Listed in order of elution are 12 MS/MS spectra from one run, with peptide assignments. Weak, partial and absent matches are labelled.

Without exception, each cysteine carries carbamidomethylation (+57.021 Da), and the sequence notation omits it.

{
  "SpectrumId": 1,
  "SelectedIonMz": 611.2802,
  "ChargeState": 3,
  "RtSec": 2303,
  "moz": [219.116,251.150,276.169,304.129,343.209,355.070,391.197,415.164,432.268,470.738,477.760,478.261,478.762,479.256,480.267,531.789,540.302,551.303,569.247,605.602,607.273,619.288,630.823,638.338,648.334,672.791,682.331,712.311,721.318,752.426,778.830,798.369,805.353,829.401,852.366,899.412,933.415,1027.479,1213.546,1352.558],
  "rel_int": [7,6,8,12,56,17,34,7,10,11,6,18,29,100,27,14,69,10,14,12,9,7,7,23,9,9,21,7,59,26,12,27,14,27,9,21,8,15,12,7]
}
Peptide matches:
1) KFDPMGQ(+0.98)QTCSAHPAR 98%
Marked peaks: y3 343.209; y4 480.267; y5 551.303; y6 638.338; y7 798.369; y8 899.412; y9 1027.479; y11 1213.546; y11++ 607.273; y12++ 672.791; y13++ 721.318; y14++ 778.830; y15++ 852.366; b2 276.169; b3 391.197; b5 619.288; b7 805.353; b8 933.415; b12 1352.558; y13-H2O++ 712.311; precursor-NH3+++ 605.602; int. PMGQ(+0.98) 415.164

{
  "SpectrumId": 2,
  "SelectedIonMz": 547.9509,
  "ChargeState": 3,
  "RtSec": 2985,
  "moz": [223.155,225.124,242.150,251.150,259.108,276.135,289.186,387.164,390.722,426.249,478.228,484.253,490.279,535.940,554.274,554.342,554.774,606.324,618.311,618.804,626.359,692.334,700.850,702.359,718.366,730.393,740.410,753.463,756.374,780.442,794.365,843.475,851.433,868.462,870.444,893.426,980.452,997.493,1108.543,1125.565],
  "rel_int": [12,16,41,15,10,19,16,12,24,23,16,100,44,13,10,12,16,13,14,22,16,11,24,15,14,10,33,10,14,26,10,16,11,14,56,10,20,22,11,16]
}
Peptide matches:
1) LQFQQQ(+0.98)QNSIHAAK 90%
2) LQFQQ(+0.98)QQNSIHAAK 5%
Too few site-determining ions to place the modification firmly.
Marked peaks for the first candidate: y3 289.186; y4 426.249; y6 626.359; y7 740.410; y8 868.462; y9 997.493; y10 1125.565; y12++ 700.850; b2 242.150; y8-NH3 851.433; y10-NH3 1108.543; y10-H2O++ 554.274; y10-NH3++ 554.774; y11-H2O++ 618.311; y11-NH3++ 618.804; y12-NH3++ 692.334; b2-NH3 225.124; b6-H2O 756.374; int. IH-CO 223.155; int. IH 251.150; int. QF 276.135

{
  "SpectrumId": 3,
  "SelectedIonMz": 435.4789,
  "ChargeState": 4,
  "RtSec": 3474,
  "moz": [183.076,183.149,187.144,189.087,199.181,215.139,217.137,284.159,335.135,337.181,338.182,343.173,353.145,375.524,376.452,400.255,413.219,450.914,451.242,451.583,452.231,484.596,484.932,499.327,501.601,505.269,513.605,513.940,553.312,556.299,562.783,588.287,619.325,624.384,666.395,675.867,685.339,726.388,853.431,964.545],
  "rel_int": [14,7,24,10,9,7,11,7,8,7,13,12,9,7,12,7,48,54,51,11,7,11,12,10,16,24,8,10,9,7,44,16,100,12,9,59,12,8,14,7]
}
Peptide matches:
1) Q(+0.98)ASTLIDRPAPHFER 95%
Marked peaks: y4 588.287; y5 685.339; y5++ 343.173; y7 853.431; y8++ 505.269; y8+++ 337.181; y9++ 562.783; y9+++ 375.524; y10++ 619.325; y10+++ 413.219; y11++ 675.867; y11+++ 450.914; y12++ 726.388; y12+++ 484.596; y13+++ 513.605; b2-H2O 183.076; int. TL-CO 187.144; int. ST 189.087; int. TL 215.139; y12+++ 13C 484.932; y13+++ 13C 513.940

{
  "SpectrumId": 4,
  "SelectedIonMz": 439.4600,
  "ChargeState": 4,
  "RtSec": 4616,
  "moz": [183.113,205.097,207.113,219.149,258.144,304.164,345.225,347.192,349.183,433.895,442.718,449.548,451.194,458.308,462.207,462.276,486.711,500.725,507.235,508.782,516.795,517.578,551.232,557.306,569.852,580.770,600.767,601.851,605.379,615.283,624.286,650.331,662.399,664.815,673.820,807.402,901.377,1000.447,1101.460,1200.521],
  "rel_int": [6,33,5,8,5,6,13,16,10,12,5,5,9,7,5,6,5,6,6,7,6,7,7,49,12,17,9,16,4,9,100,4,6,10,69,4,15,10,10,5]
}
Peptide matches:
1) GFGFVSFERHEDAQ(+0.98)K 99%
Marked peaks: y3 347.192; y7++ 442.718; y8++ 507.235; y9++ 580.770; y10++ 624.286; y11++ 673.820; y11+++ 449.548; y13+++ 517.578; b2 205.097; y2-H2O 258.144; y10-H2O++ 615.283; y11-H2O++ 664.815; int. GFV 304.164

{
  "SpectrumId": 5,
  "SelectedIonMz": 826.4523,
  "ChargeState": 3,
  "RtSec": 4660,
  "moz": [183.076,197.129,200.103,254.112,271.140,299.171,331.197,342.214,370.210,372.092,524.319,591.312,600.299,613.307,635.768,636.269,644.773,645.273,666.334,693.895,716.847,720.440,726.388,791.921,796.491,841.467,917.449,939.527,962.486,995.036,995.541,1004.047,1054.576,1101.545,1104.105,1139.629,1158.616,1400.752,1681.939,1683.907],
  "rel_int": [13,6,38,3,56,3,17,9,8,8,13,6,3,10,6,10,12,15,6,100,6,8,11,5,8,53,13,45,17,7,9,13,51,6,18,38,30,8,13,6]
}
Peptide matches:
1) AQAVTQ(+0.98)PVPLANKPVPAQSTFPSK 90%
Marked peaks: y3 331.197; y9 962.486; y11 1158.616; y13 1400.752; y16 1681.939; y16++ 841.467; y18++ 939.527; y19++ 1004.047; y20++ 1054.576; y21++ 1104.105; y22++ 1139.629; b2 200.103; b3 271.140; b4 370.210; b6 600.299; y19-H2O++ 995.036; y19-NH3++ 995.541; b2-NH3 183.076; b3-NH3 254.112; a4 342.214; int. PV 197.129; int. QAV 299.171; int. PLANK 524.319

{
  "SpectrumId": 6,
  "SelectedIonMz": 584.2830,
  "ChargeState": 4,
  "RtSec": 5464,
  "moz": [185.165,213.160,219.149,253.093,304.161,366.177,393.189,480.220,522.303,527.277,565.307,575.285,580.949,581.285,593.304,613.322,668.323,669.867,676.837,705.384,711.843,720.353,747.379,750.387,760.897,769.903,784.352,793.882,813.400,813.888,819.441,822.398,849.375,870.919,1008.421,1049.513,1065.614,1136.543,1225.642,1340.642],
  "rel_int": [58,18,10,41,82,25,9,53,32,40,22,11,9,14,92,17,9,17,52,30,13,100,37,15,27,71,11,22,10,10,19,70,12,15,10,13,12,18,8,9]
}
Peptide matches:
1) DHINLPGFSGQNPLRGPNDER with an M+1 precursor 90%
Marked peaks: y2 304.161; y9++ 527.277; y12++ 676.837; y13++ 720.353; y14++ 793.882; y15++ 822.398; y16++ 870.919; y16+++ 580.949; b2 253.093; b3 366.177; b4 480.220; b5 593.304; b7 747.379; y12-NH3++ 668.323; y13-NH3++ 711.843; y15-H2O++ 813.400; y15-NH3++ 813.888; a5 565.307; y16+++ 13C 581.285

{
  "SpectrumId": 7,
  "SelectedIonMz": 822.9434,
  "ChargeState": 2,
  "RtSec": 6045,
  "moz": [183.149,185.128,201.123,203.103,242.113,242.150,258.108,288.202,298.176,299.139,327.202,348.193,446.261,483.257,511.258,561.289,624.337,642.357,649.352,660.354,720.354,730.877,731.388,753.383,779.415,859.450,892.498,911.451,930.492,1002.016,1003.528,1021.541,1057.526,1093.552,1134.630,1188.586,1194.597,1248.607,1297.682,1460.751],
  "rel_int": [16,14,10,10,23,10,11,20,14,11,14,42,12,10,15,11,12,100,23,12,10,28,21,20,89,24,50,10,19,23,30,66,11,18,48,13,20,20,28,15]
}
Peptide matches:
1) ALYYLQ(+0.98)IHPQELR 99%
Marked peaks: y2 288.202; y5 642.357; y6 779.415; y7 892.498; y8 1021.541; y9 1134.630; y10 1297.682; y10++ 649.352; y11 1460.751; y11++ 730.877; b2 185.128; b3 348.193; b4 511.258; b5 624.337; b6 753.383; b8 1003.528; a4 483.257; int. QE 258.108

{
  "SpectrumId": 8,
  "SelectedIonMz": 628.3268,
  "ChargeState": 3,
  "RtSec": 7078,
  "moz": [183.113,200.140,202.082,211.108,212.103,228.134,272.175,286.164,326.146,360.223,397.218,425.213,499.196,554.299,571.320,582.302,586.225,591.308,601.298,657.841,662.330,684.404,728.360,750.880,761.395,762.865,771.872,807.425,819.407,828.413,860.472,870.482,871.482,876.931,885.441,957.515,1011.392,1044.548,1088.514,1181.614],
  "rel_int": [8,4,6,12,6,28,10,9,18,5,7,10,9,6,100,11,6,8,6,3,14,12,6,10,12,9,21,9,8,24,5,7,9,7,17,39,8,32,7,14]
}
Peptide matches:
1) LNLSCIHSPVVNELMR with an M+1 precursor 75%
2) LN(+0.98)LSCIHSPVVNELMR 10%
The 1 Da shift has two readings: isotope or deamidation.
Marked peaks for the first candidate: y5 662.330; y6 761.395; y7 860.472; y8 957.515; y9 1044.548; y10 1181.614; y10++ 591.308; b2 228.134; y10-H2O++ 582.302; y13-NH3++ 762.865; y14-NH3++ 819.407; b2-NH3 211.108; a2 200.140

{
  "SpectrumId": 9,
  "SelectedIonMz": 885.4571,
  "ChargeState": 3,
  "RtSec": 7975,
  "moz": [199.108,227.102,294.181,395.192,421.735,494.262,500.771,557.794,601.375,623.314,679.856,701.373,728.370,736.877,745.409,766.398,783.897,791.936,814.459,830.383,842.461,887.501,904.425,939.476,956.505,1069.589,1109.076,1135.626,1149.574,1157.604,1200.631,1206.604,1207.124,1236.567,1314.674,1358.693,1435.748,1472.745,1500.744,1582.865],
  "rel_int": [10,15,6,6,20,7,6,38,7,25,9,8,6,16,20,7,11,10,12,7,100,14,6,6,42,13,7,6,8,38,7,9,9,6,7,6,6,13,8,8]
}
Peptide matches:
1) EPLPPIQQHIWNMLNPPAEVTTK with an M+1 precursor 90%
Marked peaks: y7 745.409; y8 842.461; y8++ 421.735; y9 956.505; y10 1069.589; y11 1200.631; y12 1314.674; y13 1500.744; y19++ 1109.076; y20++ 1157.604; b2 227.102; y9-NH3 939.476; b10-H2O 1135.626; b12-H2O 1435.748; b13-H2O++ 783.897; a2 199.108; int. PPAE 395.192; int. PPAEV 494.262; int. PPIQQH 701.373

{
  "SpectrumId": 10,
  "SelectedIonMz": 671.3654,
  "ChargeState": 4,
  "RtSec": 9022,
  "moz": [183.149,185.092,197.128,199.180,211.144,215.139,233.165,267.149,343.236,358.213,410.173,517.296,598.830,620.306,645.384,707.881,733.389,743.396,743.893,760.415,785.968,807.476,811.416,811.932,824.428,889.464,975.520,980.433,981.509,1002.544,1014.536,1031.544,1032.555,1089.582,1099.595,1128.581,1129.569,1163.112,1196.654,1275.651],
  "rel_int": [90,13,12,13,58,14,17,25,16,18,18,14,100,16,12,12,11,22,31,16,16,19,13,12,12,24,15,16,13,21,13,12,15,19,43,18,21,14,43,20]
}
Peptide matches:
1) PLFFDLALN(+0.98)HVAFPPLEDKLEQK 90%
2) PLFFDLALNHVAFPPLEDKLEQK with an M+1 precursor 5%
The 1 Da shift has two readings: isotope or deamidation.
Marked peaks for the first candidate: y4 517.296; y5 645.384; y6 760.415; y7 889.464; y8 1002.544; y9 1099.595; y10 1196.654; y10++ 598.830; y12++ 707.881; y17++ 975.520; y19++ 1089.582; y20++ 1163.112; b2 211.144; b3 358.213; b5 620.306; b6 733.389; b9 1032.555; b13++ 743.893; y6-NH3 743.396; b9-H2O 1014.536; a2 183.149; int. FFD 410.173

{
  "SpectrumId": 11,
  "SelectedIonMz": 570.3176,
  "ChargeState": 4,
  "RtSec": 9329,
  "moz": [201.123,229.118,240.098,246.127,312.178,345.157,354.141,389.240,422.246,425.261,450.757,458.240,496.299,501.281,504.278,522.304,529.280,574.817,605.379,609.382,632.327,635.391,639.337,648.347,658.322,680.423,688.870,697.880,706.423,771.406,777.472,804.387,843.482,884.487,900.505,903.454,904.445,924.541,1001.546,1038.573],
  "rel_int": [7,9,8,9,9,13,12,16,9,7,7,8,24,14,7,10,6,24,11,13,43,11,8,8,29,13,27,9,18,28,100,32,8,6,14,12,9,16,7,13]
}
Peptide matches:
1) CIALAQ(+0.98)LLVEQNFPAIAIHR 99%
Marked peaks: y2 312.178; y3 425.261; y4 496.299; y5 609.382; y6 680.423; y7 777.472; y7++ 389.240; y8 924.541; y11++ 648.347; y12++ 697.880; b3 345.157; b4 458.240; b5 529.280; b6 658.322; b7 771.406; b8 884.487; y11-H2O++ 639.337; y12-H2O++ 688.870; a2 246.127; a5 501.281; int. VE-CO 201.123; int. VE 229.118

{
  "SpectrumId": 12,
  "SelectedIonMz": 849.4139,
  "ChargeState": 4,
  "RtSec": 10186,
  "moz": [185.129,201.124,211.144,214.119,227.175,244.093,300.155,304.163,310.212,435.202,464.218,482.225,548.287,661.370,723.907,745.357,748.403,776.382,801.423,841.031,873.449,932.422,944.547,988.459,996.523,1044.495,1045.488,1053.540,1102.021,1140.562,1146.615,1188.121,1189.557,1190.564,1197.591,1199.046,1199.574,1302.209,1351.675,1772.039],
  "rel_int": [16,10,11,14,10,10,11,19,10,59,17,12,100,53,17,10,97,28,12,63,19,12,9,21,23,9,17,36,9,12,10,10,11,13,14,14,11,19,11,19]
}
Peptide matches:
1) LAEQCGGLQGFLIFRSFGGGTGSGFTSLLMER with an M+1 precursor 50%
2) LAEQ(+0.98)CGGLQGFLIFRSFGGGTGSGFTSLLMER 20%
3) LAEQCGGLQ(+0.98)GFLIFRSFGGGTGSGFTSLLMER 20%
Marked peaks for the first candidate: y2 304.163; y3 435.202; y4 548.287; y5 661.370; y6 748.403; y8 996.523; y9 1053.540; y11 1197.591; b2 185.129; b24++ 1199.574; int. SL 201.124; int. LI 227.175

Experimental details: Sample species: Homo sapiens. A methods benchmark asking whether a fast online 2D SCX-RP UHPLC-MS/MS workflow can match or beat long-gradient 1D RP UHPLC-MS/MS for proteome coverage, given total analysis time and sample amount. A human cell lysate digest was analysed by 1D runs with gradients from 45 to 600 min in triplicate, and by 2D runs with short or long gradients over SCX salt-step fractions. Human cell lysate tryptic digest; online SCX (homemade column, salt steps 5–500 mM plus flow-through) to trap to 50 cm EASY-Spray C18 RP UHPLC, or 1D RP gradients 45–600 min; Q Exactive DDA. Digestion was done with trypsin. The data were collected using HCD fragmentation.